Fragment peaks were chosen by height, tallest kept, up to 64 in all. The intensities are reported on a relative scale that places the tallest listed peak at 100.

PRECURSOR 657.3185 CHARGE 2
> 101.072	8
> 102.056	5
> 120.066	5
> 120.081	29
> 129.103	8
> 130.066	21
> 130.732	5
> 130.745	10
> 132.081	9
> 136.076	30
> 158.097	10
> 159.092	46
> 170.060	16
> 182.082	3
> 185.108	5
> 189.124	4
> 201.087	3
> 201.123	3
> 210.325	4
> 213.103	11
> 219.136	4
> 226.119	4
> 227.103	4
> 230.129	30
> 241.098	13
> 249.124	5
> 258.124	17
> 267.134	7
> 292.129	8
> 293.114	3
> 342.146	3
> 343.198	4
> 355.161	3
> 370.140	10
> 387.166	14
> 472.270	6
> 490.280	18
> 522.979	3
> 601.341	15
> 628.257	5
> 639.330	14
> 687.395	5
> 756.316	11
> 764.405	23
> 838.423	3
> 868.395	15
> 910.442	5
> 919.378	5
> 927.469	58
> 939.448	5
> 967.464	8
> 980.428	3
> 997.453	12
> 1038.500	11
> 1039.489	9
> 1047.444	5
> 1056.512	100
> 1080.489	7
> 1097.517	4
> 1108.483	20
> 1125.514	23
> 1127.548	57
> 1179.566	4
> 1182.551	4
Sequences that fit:
  WAEYYRQQVA (near certain, 99%)
Share of listed intensity explained: 61%
Bonds covered: 7 of 9
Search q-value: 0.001
Source protein: Far upstream element-binding protein 3 (FUBP3, Q96I24)
Location: 547-556
Taxon: Homo sapiens
Peak identities:
| m/z | ion |
|---|---|
| 189.124 | y2 +VA |
| 601.341 | y5 +RQQ |
| 764.405 | y6 +Y |
| 927.469 | y7 +Y |
| 1056.512 | y8 +E |
| 1127.548 | y9 +A |
| 258.124 | b2 +WA |
| 387.166 | b3 +E |
| 997.453 | b7 |
| 1125.514 | b8 +Q |
| 910.442 | y7-NH3 |
| 1038.500 | y8-H2O |
| 1039.489 | y8-NH3 |
| 980.428 | b7-NH3 |
| 1108.483 | b8-NH3 |
| 230.129 | a2 |
| 1097.517 | a8 |
| 201.087 | internal-AE |
| 293.114 | internal-EY |
| 101.072 | imm Q |
| 102.056 | imm E |
| 136.076 | imm Y |
| 159.092 | imm W |

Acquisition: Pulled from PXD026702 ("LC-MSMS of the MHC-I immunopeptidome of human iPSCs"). Sample from Homo sapiens. The study profiles MHC class I-presented peptides of human induced pluripotent stem cells to find pluripotency-associated peptides that could serve as shared tumor-specific antigens. Three iPSC lines were analysed either untreated or after interferon gamma treatment to raise MHC-I levels, each in two technical injections. Conditions of this sample: strain: Fibro-iPSC; material: cells; treatment: untreated; extract: MHC class I immunoprecipitation (W6/32). Digestion: none; peptides measured without protease treatment. The peptides were measured on Q Exactive HF.